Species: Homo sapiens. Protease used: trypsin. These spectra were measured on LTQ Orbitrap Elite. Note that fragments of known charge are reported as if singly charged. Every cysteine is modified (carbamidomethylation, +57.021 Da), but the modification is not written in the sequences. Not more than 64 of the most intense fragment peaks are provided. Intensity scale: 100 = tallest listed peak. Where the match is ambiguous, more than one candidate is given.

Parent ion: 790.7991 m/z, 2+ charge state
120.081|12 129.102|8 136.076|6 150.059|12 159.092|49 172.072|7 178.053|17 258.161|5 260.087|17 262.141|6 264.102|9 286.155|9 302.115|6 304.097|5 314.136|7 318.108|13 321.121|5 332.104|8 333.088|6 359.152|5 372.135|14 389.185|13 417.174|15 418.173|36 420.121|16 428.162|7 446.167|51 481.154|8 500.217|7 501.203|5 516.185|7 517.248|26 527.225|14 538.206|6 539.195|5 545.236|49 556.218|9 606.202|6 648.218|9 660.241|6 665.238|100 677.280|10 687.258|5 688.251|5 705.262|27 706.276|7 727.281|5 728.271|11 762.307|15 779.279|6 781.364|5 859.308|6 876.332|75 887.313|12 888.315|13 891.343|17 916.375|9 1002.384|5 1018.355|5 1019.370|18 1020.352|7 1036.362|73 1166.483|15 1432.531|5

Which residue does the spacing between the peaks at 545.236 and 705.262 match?
Spacing 160.026 -> cysteine (C) with carbamidomethylation, residue mass 160.031.

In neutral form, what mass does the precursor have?
It is 1579.584 Da, since (m/z − 1.00728) × 2 gives that value.

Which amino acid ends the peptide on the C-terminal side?
Methionine, M.

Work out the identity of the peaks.
150.06 [y1 +M], 264.10 [y2 +N], 321.12 [y3 +G], 481.15 [y4 +C], 665.24 [y6 +PS], 779.28 [y7 +N], 876.33 [y8 +P], 1036.36 [y9 +C], 260.09 [b3 +SGD], 446.17 [b4 +W], 545.24 [b5 +V], 705.26 [b6 +C], 304.10 [y3-NH3], 648.22 [y6-NH3], 859.31 [y8-NH3], 1018.36 [y9-H2O], 428.16 [b4-H2O], 527.23 [b5-H2O], 687.26 [b6-H2O], 418.17 [a4], 172.07 [GN internal], 258.16 [WV-CO internal], 286.16 [WV internal], 302.12 [DW internal], 332.10 [CGN internal], 372.14 [CPN internal], 516.19 [PSCGN internal], 556.22 [PNPSC internal], 159.09 [immonium W]

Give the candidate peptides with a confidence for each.
1. SGDWVCPNPSCGNM (confidence 99%)

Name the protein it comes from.
TATA-binding protein-associated factor 2N (TAF15, Q92804), residues 355 to 368.